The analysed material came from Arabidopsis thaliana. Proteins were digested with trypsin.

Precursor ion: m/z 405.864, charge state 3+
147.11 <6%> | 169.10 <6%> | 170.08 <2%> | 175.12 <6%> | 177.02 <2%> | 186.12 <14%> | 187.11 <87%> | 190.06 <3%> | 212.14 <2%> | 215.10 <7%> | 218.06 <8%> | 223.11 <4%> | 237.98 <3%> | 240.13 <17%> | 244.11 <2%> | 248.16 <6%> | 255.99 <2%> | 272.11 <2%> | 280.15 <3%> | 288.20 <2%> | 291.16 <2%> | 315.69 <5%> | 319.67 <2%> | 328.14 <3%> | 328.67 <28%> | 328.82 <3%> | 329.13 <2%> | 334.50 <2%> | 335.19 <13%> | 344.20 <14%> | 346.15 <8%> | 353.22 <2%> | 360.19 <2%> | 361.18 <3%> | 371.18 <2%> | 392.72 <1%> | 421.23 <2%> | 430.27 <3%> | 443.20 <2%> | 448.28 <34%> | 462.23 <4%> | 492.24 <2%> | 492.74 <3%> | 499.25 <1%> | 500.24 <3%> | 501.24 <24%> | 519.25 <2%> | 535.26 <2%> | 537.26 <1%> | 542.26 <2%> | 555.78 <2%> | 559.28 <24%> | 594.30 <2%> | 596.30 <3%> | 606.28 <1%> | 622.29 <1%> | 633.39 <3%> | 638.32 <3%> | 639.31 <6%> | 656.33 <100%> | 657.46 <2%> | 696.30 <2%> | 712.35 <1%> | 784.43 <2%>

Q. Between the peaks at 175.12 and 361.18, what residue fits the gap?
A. The observed gap, 186.06, agrees with the residue mass of glutamate (E) with carbamidomethylation, 186.06.

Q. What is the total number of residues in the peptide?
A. It contains 10 residues.

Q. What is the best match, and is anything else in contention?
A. DVC[Carbamidomethyl]GKPPTE[Carbamidomethyl]R (fairly high, 90%)

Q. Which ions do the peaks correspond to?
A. y(1) (175.12), y(2) (361.18), y(3) (462.23), y(4) (559.28), y(4)^2 (280.15), y(5) (656.33), y(5)^2 (328.67), y(6) (784.43), y(6)^2 (392.72), y(7)^2 (421.23), y(8)^2 (501.24), y(8)^3 (334.50), b(2) (215.10), y(3)-17^2 (223.11), y(4)-17 (542.26), y(5)-18 (638.32), y(5)-17 (639.31), y(5)-18^2 (319.67), y(8)-18^2 (492.24), y(8)-17^2 (492.74), a(2) (187.11), int GK (186.12), int C[Carbamidomethyl]G-28 (190.06), int C[Carbamidomethyl]G (218.06), int C[Carbamidomethyl]GK (346.15), int C[Carbamidomethyl]GKP (443.20)